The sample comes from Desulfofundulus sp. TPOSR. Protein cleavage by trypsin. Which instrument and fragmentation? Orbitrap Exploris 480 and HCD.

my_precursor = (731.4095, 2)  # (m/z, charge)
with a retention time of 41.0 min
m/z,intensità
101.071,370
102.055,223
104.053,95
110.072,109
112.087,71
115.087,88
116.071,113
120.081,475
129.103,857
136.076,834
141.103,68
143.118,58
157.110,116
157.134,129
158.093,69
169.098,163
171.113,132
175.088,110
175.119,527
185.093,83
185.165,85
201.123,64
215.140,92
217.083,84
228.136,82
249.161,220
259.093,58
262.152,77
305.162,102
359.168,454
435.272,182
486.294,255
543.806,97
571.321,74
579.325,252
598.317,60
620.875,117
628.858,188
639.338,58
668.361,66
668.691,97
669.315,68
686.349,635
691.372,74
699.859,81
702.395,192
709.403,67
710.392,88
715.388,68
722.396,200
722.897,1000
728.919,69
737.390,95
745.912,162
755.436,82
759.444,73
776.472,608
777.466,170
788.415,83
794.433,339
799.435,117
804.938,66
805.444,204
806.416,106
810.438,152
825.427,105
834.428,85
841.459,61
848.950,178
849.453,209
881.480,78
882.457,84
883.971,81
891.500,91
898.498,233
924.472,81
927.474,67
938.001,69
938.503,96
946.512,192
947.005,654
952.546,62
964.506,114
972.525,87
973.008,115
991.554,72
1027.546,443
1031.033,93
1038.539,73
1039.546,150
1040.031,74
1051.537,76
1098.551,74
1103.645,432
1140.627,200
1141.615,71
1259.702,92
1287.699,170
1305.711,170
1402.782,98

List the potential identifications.
RSDIVDIVEIFR
Conf.: 99%

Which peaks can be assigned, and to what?
175.119 (y1), 435.272 (y3), 776.472 (y6), 891.500 (y7), 1103.645 (y9), 1305.711 (y11), 359.168 (b3), 571.321 (b5), 686.349 (b6), 799.435 (b7), 898.498 (b8), 1027.546 (b9), 1140.627 (b10), 1287.699 (b11), 157.110 (y1-18), 158.093 (y1-17), 305.162 (y2-17), 759.444 (y6-17), 669.315 (b6-17), 881.480 (b8-17), 1259.702 (a11), 722.396 (precursor-18^2), 722.897 (precursor-17^2), 102.055 (immonium E), 112.087 (immonium R-17), 120.081 (immonium F)

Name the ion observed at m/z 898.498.
The ion observed at m/z 898.498 is b8. It represents the first 8 residues (RSDIVDIV), charge 1+.

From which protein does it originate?
Acetolactate synthase small subunit (ilvN, A0A6N7IRD3, Desulfofundulus thermobenzoicus), residues 98 to 109 (not unique: other genes encoding it, 1).